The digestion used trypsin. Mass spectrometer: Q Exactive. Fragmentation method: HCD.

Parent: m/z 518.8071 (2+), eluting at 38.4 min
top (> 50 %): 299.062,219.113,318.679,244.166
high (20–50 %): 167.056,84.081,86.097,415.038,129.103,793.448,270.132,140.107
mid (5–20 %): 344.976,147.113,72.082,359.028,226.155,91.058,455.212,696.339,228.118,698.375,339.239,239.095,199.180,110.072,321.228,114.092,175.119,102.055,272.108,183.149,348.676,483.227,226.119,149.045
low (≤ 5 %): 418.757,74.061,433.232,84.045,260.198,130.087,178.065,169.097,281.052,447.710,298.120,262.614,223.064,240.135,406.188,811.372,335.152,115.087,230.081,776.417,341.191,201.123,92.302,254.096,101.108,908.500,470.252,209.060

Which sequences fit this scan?
KPIPLEDPK
Reliability: very strong, 99%

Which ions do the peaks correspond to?
147.11 [y1 +K]; 244.17 [y2 +P]; 698.38 [y6]; 908.50 [y8 +PI]; 226.16 [b2 +KP]; 339.24 [b3 +I]; 793.45 [b7]; 129.10 [y1-H2O]; 130.09 [y1-NH3]; 321.23 [b3-H2O]; 776.42 [b7-NH3]; 101.11 [a1]; 455.21 [internal PLED]; 84.05 [Imm-E-H2O]; 84.08 [Imm-K-NH3]; 86.10 [Imm-L/I]; 102.06 [Imm-E]